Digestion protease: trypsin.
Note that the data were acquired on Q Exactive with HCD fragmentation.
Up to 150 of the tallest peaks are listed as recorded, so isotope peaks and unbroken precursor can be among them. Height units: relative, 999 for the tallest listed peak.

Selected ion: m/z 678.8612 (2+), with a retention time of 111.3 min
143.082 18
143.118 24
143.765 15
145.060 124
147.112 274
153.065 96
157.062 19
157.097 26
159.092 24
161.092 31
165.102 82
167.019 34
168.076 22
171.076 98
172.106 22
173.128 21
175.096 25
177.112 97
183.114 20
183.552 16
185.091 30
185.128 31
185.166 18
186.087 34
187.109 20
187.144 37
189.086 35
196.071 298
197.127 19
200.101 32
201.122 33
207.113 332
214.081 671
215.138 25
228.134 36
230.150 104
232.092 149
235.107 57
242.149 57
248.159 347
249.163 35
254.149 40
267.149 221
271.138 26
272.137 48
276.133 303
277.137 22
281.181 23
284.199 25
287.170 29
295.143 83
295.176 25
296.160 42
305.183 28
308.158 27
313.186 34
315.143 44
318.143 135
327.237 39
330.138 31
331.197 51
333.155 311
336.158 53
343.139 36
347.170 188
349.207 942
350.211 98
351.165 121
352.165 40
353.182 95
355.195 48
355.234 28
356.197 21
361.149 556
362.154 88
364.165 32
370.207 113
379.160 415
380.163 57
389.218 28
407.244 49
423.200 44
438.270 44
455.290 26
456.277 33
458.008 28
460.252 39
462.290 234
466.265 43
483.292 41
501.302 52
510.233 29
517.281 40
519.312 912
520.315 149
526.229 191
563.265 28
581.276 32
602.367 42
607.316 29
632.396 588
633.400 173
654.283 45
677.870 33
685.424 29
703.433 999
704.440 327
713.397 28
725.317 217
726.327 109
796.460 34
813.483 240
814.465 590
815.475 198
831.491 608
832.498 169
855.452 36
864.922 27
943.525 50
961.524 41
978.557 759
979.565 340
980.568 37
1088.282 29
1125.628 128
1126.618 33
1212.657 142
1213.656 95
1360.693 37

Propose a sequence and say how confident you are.
(carb)-TSFFQALGITTK
Assignment confidence: probable
Other contenders: none

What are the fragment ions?
145.060	b1
147.112	y1
172.106	QA-CO internal
185.128	AL internal
187.144	IT-CO internal
197.127	IT-H2O internal
200.101	QA internal
207.113	SF-CO internal
214.081	b2-H2O
215.138	IT internal
230.150	y2-H2O
232.092	b2
235.107	SF internal
242.149	ALG internal
248.159	y2
249.163	y2 13C
267.149	FF-CO internal
276.133	FQ internal
277.137	FQ internal 13C
295.143	FF internal
313.186	QAL internal
331.197	y3-H2O
347.170	FQA internal
349.207	y3
350.211	y3 13C
351.165	a3
352.165	a3 13C
355.234	ALGI internal
361.149	b3-H2O
362.154	b3-H2O 13C
370.207	QALG internal
379.160	b3
380.163	b3 13C
407.244	y8-H2O 2+
423.200	FFQ internal
460.252	FQAL internal
462.290	y4
501.302	y5-H2O
510.233	SFFQ internal
519.312	y5
520.315	y5 13C
526.229	b4
632.396	y6
633.400	y6 13C
654.283	b5
685.424	y7-H2O
703.433	y7
704.440	y7 13C
725.317	b6
726.327	b6 13C
813.483	y8-H2O
814.465	y8-NH3
815.475	y8-NH3 13C
831.491	y8
832.498	y8 13C
961.524	y9-NH3
978.557	y9
979.565	y9 13C
980.568	y9 13C2
1125.628	y10
1212.657	y11
1213.656	y11 13C

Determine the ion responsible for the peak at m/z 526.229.
The ion b4 gives the peak at m/z 526.229; it corresponds to the first 4 residues (TSFF), charge 1+.

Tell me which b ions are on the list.
b1, b2, b3, b4, b5 and b6.